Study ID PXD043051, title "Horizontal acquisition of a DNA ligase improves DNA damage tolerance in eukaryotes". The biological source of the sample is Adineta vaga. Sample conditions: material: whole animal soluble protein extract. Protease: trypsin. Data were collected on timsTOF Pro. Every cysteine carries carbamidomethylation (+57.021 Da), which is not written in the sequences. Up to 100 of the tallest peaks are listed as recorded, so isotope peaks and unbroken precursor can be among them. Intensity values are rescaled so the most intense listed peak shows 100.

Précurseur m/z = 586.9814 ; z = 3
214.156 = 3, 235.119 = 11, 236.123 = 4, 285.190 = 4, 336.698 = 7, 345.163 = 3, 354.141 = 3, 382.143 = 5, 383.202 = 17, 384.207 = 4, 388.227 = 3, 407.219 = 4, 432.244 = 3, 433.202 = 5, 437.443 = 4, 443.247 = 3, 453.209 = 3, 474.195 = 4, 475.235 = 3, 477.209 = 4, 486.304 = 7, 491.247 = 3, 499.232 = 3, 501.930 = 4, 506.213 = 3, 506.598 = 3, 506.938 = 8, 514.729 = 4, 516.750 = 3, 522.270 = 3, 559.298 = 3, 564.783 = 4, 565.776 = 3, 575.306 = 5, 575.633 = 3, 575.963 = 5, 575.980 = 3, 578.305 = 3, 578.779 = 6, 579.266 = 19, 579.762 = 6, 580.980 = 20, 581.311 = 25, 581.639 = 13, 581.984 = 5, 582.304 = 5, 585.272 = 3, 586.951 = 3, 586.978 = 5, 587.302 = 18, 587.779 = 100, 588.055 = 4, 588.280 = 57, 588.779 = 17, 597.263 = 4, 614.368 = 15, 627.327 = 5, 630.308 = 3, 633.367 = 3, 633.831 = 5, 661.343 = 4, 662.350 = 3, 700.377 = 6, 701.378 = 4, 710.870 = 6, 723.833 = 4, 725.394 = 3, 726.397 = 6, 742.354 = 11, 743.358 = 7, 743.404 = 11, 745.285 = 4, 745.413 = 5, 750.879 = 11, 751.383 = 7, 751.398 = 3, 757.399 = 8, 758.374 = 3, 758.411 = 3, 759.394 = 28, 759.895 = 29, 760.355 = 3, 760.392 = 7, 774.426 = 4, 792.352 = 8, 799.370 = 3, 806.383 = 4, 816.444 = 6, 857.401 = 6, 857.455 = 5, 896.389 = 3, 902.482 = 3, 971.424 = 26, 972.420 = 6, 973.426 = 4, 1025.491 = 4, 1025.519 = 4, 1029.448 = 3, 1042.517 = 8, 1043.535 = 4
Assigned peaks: 759.895 y13^2+i, 759.394 y13^2, 581.311 precursor-NH3^3, 580.980 precursor-H2O^3, 614.368 y5, 743.404 y6, 750.879 y13-NH3^2, 1042.517 y9, 757.399 b7-NH3, 486.304 y4, 751.383 y13-NH3^2+i, 760.392 y13^2+2i, 710.870 y12^2, 700.377 b6-NH3, 633.831 y11-NH3^2, 586.978 precursor^3, 857.455 y7, 701.378 b6-NH3+i, 661.343 int(PHQLGQ), 774.426 b7, 1025.491 y9-NH3, 564.783 b10-NH3^2, 214.156 a2, 578.305 y10^2, 725.394 y6-H2O, 662.350 int(PHQLGQ)+i, 902.482 b8, 506.598 y13^3, 758.374 b13^2
Interpretation: QLPHQLGQNEQNKPK
P(correct): 0.99
Precursor mass error: +2.9 ppm
Matched intensity: 31%
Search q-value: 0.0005
Neutral mass: 1757.922 Da
Residues the ladder does not order: Q1-L2, H4-Q5, N12-K13, P14-K15